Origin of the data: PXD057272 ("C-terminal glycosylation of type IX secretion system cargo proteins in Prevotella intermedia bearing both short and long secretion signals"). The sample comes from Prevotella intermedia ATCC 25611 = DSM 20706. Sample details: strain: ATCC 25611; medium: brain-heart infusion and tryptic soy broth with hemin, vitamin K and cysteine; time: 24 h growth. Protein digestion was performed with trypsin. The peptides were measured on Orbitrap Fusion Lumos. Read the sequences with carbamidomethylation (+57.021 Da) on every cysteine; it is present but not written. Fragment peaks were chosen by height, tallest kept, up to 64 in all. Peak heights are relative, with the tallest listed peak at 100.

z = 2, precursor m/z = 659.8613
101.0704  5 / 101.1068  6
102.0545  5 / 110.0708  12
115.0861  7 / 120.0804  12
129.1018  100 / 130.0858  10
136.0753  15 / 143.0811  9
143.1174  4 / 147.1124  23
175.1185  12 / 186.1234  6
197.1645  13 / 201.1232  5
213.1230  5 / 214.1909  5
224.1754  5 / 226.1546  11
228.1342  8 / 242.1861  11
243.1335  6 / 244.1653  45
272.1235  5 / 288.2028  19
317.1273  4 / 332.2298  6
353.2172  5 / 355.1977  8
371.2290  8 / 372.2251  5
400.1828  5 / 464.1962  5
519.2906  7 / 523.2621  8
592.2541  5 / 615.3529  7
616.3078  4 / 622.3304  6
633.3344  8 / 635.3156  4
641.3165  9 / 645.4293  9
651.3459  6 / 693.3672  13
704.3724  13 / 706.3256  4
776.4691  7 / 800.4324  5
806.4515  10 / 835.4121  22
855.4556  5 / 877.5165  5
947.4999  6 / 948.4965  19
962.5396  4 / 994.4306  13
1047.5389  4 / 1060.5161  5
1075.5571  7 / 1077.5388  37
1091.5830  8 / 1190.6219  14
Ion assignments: 147.1124: y1 +K | 244.1653: y2 +P | 372.2251: y3 +Q | 519.2906: y4 +F | 633.3344: y5 +N | 704.3724: y6 +A | 835.4121: y7 +M | 948.4965: y8 +I | 1077.5388: y9 +E | 1190.6219: y10 +I | 242.1861: b2 +KI | 371.2290: b3 +E | 615.3529: b5 +IM | 800.4324: b7 +AN | 947.4999: b8 +F | 1075.5571: b9 +Q | 129.1018: y1-H2O | 130.0858: y1-NH3 | 226.1546: y2-H2O | 355.1977: y3-NH3 | 616.3078: y5-NH3 | 1060.5161: y9-NH3 | 224.1754: b2-H2O | 353.2172: b3-H2O | 101.1068: a1 | 214.1909: a2 | 651.3459: precursor-NH3++ | 243.1335: internal IE | 317.1273: internal MAN | 464.1962: internal MANF | 101.0704: imm(Q) | 102.0545: imm(E) | 120.0804: imm(F)
Suggested sequence: KIEIMANFQPK
How sure: very high
Chemical formula: C60H99N15O16S; Precursor error: -2.6 ppm; Matched intensity: 64%; Backbone bonds with an ion: 10 of 10; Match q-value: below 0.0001; Taxon: Prevotella intermedia